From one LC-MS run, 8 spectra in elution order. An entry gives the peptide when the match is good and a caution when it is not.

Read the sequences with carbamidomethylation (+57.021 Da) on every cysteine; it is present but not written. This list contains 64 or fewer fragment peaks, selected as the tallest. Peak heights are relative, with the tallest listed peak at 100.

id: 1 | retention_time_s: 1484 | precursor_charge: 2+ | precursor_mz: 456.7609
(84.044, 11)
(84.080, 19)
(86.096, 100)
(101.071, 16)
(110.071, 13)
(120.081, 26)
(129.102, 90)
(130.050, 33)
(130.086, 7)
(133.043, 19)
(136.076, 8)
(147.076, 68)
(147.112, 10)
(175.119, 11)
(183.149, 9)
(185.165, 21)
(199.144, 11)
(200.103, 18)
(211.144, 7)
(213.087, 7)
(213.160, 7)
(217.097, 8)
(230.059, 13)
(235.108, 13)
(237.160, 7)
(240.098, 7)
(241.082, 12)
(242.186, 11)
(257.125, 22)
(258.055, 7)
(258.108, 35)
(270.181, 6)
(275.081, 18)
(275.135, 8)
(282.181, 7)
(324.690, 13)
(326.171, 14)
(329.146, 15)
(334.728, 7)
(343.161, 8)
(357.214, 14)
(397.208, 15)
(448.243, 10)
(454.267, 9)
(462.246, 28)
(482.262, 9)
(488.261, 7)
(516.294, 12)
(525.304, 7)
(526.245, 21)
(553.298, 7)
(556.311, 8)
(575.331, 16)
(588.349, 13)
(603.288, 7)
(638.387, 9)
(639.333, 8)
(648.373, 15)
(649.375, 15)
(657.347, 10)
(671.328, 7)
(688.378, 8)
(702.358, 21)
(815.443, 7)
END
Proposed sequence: IKDPIAQQ
Confidence in the match: 95%
Lower-ranked matches: nothing close
Formula: C40H69N11O13; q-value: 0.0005
Fragment ions: 84.044 is imm(Q-NH3); 84.080 is imm(K-NH3); 86.096 is imm(L/I); 101.071 is imm(Q); 130.050 is y(1)-NH3; 147.076 is y(1); 242.186 is b(2); 257.125 is y(2)-H2O; 258.108 is y(2)-NH3; 275.135 is y(2); 282.181 is int(PIA); 326.171 is int(DPI); 329.146 is y(3)-NH3; 357.214 is b(3); 397.208 is int(DPIA); 454.267 is b(4); 556.311 is y(5); 638.387 is b(6)

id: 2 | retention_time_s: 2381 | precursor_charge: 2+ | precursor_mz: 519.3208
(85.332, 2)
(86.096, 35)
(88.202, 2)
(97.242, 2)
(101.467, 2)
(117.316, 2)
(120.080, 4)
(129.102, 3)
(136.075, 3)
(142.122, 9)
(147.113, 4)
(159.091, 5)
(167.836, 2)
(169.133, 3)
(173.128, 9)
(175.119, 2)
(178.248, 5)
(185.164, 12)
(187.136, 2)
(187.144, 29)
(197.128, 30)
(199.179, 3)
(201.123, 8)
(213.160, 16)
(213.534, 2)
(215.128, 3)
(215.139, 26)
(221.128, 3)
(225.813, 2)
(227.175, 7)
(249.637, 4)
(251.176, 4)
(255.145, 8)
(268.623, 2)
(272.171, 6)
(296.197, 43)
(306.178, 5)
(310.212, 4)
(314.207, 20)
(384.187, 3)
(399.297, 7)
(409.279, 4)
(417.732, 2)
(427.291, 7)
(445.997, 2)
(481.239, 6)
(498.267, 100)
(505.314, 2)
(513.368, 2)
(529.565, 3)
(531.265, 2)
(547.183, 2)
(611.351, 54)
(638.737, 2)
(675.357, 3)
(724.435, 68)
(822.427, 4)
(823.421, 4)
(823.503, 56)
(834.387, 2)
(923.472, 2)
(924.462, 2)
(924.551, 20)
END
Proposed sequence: no confident match

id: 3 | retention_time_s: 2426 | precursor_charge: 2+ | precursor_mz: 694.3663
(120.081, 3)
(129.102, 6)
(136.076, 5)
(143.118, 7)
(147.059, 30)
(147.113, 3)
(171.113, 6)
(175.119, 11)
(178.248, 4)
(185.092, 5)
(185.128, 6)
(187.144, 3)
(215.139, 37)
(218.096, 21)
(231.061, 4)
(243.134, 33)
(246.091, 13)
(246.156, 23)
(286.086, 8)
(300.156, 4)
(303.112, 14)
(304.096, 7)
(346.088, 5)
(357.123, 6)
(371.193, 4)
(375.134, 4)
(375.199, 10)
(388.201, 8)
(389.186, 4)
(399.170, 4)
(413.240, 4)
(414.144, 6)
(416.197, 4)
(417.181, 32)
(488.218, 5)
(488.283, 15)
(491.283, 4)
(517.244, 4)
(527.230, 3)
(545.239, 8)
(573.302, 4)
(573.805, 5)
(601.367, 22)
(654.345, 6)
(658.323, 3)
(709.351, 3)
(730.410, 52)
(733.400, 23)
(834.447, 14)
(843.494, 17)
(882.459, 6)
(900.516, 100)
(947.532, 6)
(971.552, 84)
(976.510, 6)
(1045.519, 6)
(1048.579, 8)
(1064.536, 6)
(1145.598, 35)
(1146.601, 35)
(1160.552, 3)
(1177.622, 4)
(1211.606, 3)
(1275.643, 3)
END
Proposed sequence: unidentified

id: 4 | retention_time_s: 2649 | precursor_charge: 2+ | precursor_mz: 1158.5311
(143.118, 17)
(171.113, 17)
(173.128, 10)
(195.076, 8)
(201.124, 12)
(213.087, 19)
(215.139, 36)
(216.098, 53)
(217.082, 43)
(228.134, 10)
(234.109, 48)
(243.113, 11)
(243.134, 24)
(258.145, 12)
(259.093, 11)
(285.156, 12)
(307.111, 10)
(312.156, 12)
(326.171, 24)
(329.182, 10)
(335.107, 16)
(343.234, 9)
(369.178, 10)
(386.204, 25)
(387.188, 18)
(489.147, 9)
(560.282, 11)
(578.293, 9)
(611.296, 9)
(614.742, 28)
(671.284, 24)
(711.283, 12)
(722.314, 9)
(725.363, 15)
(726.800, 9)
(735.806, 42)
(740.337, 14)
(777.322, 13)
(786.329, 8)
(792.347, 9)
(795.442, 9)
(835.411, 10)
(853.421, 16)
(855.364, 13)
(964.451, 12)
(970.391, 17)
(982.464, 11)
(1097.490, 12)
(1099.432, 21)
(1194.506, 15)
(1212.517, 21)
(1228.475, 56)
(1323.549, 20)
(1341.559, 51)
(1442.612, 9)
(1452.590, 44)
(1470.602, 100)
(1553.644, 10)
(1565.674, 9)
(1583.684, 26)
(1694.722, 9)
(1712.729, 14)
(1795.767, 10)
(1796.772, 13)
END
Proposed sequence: EIPTHFQEDDEEIETVGINT
Confidence in the match: 99%
Lower-ranked matches: nothing close
Formula: C99H150N24O40; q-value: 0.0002
Fragment ions: 143.118 is int(GI-CO); 171.113 is int(GI); 173.128 is int(TV-CO); 201.124 is int(TV); 215.139 is a(2); 216.098 is y(2)-H2O; 217.082 is y(2)-NH3; 228.134 is int(IN); 234.109 is y(2); 243.134 is b(2); 258.145 is int(TVG); 259.093 is int(EE); 285.156 is int(GIN); 329.182 is y(3)-H2O; 386.204 is y(4)-H2O; 387.188 is y(4)-NH3; 489.147 is int(EDDE); 560.282 is b(5)-H2O; 578.293 is b(5); 611.296 is int(PTHFQ); 671.284 is b(11)++; 725.363 is b(6); 726.800 is b(12)-H2O++; 735.806 is b(12)++; 740.337 is int(PTHFQE); 792.347 is b(13)++; 835.411 is b(7)-H2O; 853.421 is b(7); 964.451 is b(8)-H2O; 982.464 is b(8); 1097.490 is b(9); 1194.506 is b(10)-H2O; 1212.517 is b(10); 1323.549 is b(11)-H2O; 1341.559 is b(11); 1442.612 is a(12); 1452.590 is b(12)-H2O; 1470.602 is b(12); 1565.674 is b(13)-H2O; 1583.684 is b(13); 1694.722 is b(14)-H2O; 1712.729 is b(14); 1795.767 is b(15)-H2O; 1796.772 is b(15)-H2O iso1

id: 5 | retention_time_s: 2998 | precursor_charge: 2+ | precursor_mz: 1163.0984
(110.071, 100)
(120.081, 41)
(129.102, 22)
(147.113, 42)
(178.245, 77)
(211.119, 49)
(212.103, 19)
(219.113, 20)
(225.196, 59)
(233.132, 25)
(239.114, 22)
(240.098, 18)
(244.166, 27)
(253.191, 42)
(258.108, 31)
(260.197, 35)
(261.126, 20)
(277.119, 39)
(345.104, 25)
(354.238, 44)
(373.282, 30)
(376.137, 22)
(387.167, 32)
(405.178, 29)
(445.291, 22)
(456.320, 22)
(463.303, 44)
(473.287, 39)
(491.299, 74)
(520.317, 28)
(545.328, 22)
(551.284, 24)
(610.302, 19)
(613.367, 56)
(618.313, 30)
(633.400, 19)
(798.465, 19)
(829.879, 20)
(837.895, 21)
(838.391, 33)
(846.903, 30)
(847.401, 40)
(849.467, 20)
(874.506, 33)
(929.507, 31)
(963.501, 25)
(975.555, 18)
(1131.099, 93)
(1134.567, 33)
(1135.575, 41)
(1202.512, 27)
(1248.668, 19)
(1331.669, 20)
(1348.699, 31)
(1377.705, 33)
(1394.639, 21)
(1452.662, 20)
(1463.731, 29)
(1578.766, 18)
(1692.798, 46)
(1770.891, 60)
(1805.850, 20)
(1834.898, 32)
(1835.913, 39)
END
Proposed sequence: (+26)-IITHPNFNGNTLDNDIM(ox)LIK
Confidence in the match: 75%
Lower-ranked matches: another sequence or form - 25%
Fragment ions: 110.071 is imm(H); 120.081 is imm(F); 129.102 is y(1)-H2O; 147.113 is y(1); 211.119 is int(TH-CO); 212.103 is int(PN); 225.196 is a(2); 233.132 is int(IM(ox)-CO); 239.114 is int(TH); 253.191 is b(2); 260.197 is y(2); 261.126 is int(IM(ox)); 345.104 is int(DND); 354.238 is b(3); 373.282 is y(3); 456.320 is y(4)-CH4SO; 463.303 is a(4); 473.287 is b(4)-H2O; 491.299 is b(4); 520.317 is y(4); 618.313 is b(11)++; 633.400 is y(5); 837.895 is b(15)-H2O++; 838.391 is b(15)-NH3++; 846.903 is b(15)++; 847.401 is b(15)++ iso1; 849.467 is b(7); 963.501 is b(8); 1131.099 is precursor-CH4SO++; 1134.567 is b(10); 1135.575 is b(10) iso1; 1331.669 is b(12)-NH3; 1348.699 is b(12); 1463.731 is b(13); 1692.798 is b(15); 1770.891 is y(16)-CH4SO; 1834.898 is y(16); 1835.913 is y(16) iso1

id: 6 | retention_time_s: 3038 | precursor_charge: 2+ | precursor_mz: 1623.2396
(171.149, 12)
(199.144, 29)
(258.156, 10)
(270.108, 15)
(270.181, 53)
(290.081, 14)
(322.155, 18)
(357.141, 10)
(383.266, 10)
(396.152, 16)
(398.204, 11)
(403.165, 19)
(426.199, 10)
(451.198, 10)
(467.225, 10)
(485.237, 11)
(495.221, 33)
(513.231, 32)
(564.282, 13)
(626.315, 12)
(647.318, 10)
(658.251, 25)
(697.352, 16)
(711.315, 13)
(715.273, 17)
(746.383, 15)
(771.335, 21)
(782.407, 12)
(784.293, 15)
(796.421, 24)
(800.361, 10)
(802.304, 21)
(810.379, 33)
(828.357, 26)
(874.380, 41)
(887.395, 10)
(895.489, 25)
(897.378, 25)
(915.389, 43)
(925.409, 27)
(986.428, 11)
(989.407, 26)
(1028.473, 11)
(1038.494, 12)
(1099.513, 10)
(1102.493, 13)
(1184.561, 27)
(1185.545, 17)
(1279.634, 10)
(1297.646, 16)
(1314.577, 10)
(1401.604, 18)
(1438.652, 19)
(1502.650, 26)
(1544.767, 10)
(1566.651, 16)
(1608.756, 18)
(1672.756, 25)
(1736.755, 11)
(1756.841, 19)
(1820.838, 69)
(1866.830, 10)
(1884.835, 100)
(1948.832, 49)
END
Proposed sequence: VVAISGPDGVCEIPDGITPEMIDYMLEM(ox)R + a sodium ion in place of a proton (+21.982 Da) (site open)
Confidence in the match: 40%
Lower-ranked matches: another sequence or form - 60%
Fragment ions: 171.149 is a(2); 199.144 is b(2); 258.156 is y(2)-CH4SO; 270.108 is int(GPD); 270.181 is b(3); 322.155 is y(2); 357.141 is int(SGPD); 383.266 is b(4); 403.165 is int(CEI); 451.198 is y(3); 564.282 is y(4); 658.251 is int(PDGVCE); 796.421 is b(9); 895.489 is b(10); 1184.561 is b(12); 1279.634 is b(13)-H2O; 1297.646 is b(13); 1566.651 is y(12); 1736.755 is y(14); 1948.832 is y(16)

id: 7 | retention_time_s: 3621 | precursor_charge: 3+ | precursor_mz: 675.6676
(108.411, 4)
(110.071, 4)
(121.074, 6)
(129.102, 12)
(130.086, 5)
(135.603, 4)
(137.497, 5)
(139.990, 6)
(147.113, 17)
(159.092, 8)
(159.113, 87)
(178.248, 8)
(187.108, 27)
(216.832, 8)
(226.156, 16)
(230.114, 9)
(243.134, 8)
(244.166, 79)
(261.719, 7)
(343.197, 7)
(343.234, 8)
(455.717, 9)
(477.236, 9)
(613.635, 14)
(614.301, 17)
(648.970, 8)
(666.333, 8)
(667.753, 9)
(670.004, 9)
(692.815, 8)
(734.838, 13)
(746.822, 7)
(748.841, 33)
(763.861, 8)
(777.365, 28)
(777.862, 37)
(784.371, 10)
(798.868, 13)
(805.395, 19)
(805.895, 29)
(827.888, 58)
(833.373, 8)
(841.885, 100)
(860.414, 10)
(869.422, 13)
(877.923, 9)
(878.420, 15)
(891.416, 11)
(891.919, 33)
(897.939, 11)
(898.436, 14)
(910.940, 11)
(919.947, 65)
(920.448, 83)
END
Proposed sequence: SVTQILETAWSAVEEVPK plus a calcium ion in place of two protons (+37.947 Da), site not determined
Confidence in the match: 40%
Lower-ranked matches: another sequence or form - 60%
Fragment ions: 129.102 is y(1)-H2O; 130.086 is y(1)-NH3; 147.113 is y(1); 159.092 is imm(W); 159.113 is a(2); 187.108 is b(2); 226.156 is y(2)-H2O; 244.166 is y(2); 343.197 is int(TQI); 343.234 is y(3); 613.635 is y(16)+++; 805.395 is y(14)++; 805.895 is y(14)++ iso1; 860.414 is y(15)-H2O++; 869.422 is y(15)++; 910.940 is y(16)-H2O++; 919.947 is y(16)++; 920.448 is y(16)++ iso1

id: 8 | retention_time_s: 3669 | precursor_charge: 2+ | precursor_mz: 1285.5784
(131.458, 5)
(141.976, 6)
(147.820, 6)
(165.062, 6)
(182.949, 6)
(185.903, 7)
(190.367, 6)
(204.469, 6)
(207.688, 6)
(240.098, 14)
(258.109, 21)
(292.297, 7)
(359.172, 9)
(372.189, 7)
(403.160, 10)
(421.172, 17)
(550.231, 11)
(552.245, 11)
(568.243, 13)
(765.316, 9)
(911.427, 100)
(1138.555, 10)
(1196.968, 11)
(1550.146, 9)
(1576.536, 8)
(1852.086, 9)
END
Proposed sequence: (ac)-SQYFYIDNDMINIPFNYQDK
Confidence in the match: 40%
Lower-ranked matches: another sequence or form - 60%
Fragment ions: 240.098 is b(2)-H2O; 258.109 is b(2); 359.172 is int(PFN); 372.189 is y(3)-H2O; 403.160 is b(3)-H2O; 421.172 is b(3); 550.231 is b(4)-H2O; 568.243 is b(4); 765.316 is int(PFNYQD); 911.427 is y(7); 1138.555 is y(9)

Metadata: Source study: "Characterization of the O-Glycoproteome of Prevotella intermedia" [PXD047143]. The material is from Prevotella intermedia ATCC 25611 = DSM 20706. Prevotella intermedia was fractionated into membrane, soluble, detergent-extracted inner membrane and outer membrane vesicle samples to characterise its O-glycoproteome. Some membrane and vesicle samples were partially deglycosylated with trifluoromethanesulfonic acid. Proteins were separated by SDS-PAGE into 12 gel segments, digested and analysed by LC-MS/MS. Recorded for this sample: strain: ATCC 25611. Digest: trypsin. Tandem mass spectra were obtained on Orbitrap Fusion Lumos.